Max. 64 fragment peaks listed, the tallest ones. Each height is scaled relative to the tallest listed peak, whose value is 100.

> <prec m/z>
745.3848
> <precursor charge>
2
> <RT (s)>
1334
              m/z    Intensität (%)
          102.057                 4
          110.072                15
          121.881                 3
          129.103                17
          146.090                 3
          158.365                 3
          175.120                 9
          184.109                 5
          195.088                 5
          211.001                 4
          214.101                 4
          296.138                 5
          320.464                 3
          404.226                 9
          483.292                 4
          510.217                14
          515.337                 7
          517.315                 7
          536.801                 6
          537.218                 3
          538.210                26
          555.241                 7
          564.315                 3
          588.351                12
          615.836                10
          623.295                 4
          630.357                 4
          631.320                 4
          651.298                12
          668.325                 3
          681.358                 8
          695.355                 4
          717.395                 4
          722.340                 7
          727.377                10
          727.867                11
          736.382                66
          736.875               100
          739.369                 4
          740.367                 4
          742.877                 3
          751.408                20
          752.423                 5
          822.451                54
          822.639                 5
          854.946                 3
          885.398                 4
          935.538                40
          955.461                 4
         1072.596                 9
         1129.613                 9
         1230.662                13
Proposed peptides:
1) QMTGHLAYAITAGR - near certain, 99%
Modifications: none
Molecular formula: C64H104N20O19S
Error: +2.9 ppm
Cleavages seen: 11 of 13
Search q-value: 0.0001
Order not shown by the fragments: T11-G13
Ions assigned: 110.07 [imm H], 175.12 [y1], 195.09 [internal GH], 296.14 [internal TGH], 404.23 [y4], 517.32 [y5], 536.80 [y10 2+], 537.22 [b5-H2O], 538.21 [b5-NH3], 555.24 [b5], 588.35 [y6], 615.84 [y12 2+], 651.30 [b6-NH3], 668.33 [b6], 681.36 [y13 2+], 722.34 [b7-NH3], 736.38 [p-H2O 2+], 736.88 [p-NH3 2+], 739.37 [b7], 751.41 [y7], 822.45 [y8], 885.40 [b8-NH3], 935.54 [y9], 955.46 [b9-H2O], 1072.60 [y10], 1129.61 [y11], 1230.66 [y12]

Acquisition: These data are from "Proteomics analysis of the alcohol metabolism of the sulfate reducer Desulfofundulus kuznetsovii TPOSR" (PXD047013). The sample comes from Desulfofundulus sp. TPOSR. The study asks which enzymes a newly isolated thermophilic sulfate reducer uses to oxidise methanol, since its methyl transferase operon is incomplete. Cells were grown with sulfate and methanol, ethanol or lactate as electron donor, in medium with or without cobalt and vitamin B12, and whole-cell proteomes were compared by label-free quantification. The sample: strain: TPOSR (DSM 110707); genome: GCF_011393055.1; material: cells; treatment: lactate (20 mM) as electron donor; time: mid-exponential phase. Digestion protease: trypsin. Fragment spectra were generated by HCD and measured on Orbitrap Exploris 480.